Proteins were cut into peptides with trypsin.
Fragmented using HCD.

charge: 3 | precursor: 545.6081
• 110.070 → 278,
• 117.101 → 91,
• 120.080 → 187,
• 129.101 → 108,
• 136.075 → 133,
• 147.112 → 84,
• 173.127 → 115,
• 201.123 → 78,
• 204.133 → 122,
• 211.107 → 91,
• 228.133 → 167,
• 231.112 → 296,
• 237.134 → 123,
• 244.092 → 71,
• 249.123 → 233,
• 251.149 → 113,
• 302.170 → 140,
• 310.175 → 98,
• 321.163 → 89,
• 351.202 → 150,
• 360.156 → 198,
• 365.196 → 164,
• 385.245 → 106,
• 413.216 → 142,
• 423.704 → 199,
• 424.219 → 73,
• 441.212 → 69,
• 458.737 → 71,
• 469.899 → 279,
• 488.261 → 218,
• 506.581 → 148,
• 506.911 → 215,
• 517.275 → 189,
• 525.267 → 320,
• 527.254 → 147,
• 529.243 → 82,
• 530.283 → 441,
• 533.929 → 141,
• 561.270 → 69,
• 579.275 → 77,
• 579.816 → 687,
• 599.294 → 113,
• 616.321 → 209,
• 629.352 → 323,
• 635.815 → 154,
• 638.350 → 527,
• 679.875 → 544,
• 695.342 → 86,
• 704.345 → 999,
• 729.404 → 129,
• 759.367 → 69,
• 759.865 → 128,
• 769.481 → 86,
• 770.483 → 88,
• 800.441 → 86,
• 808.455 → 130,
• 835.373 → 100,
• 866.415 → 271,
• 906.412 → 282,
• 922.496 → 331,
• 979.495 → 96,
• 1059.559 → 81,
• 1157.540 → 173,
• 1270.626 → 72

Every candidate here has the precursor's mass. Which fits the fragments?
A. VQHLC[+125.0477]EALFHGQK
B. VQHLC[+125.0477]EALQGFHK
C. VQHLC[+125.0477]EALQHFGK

Candidate C. The counts of b and y ions that match are 13 for A, 14 for B and 16 for C.

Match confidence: high, 99%
Fragment annotation:
mz,ion
110.070,imm(H)
120.080,imm(F)
129.101,y1-H2O
147.112,y1
204.133,y2
211.107,b2-NH3
228.133,b2
351.202,y3
365.196,b3
469.899,y11^3+
488.261,y4
579.275,y9^2+
599.294,y5-NH3
616.321,y5
635.815,y10^2+
695.342,y11-H2O^2+
704.345,y11^2+
729.404,y6
759.367,y12-H2O^2+
759.865,y12-NH3^2+
800.441,y7
835.373,b6
906.412,b7
1157.540,y9
1270.626,y10